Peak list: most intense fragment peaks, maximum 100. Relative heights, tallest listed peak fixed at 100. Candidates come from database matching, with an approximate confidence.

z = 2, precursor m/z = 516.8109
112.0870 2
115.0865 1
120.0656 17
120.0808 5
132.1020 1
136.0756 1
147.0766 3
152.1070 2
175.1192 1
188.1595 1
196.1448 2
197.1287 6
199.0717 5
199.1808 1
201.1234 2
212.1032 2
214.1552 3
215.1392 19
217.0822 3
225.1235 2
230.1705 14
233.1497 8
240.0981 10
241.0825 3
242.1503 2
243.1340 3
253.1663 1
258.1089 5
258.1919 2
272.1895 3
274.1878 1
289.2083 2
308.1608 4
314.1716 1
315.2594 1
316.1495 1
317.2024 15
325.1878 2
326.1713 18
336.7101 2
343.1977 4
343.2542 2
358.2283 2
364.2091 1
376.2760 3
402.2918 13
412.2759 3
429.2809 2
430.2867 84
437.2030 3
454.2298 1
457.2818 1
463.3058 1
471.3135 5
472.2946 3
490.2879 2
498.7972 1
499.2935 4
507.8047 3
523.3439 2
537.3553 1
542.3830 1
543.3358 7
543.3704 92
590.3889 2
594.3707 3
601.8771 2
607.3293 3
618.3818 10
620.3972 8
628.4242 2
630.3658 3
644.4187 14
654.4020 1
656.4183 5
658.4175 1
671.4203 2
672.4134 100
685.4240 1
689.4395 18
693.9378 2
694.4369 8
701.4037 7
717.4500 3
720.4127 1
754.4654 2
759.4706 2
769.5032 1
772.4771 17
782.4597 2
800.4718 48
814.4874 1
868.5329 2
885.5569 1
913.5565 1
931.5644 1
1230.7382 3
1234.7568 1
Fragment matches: {"y1": 120.0656, "internal QL-28": 214.1552, "y2-18": 215.1392, "internal IE-18": 225.1235, "whole tag": 230.1705, "y2": 233.1497, "internal EQ-18": 240.0981, "internal QL": 242.1503, "internal IE": 243.1340, "internal EQ": 258.1089, "a1": 289.2083, "b1": 317.2024, "y3-18": 343.1977, "a2": 402.2918, "b2-18": 412.2759, "b2": 430.2867, "precursor-18^2": 507.8047, "b3": 543.3704, "a4": 644.4187, "b4-18": 654.4020, "b4": 672.4134, "a5": 772.4771, "b5-18": 782.4597, "b5": 800.4718, "a6": 885.5569, "b6": 913.5565}
Suggested sequence: (tmt)-SLIEQLT (confidence 0.50) or (tmt)-SLLEQLT (confidence 0.50)
Measured neutral mass: 1031.607 Da
Another precursor seems to contribute: (tmt)-IEAIIRPFK(tmt), 3+, precursor 515.67. Ions: y1 376.2760, b2 472.2946, y2 523.3439, b3 543.3358, y3 620.3972, b4 656.4183, b5 769.5032

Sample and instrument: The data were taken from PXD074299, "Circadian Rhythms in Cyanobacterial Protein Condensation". Organism: Synechococcus elongatus PCC 7942 = FACHB-805. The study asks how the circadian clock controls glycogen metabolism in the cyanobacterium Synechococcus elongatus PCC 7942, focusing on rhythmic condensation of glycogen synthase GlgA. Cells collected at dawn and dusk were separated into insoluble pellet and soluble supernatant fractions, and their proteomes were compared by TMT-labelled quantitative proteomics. Recorded for this sample: strain: PCC 7942; time: dawn; extract: soluble supernatant fraction. Digestion was done with trypsin. The instrument in this experiment was Orbitrap Fusion Lumos; ions were fragmented by HCD.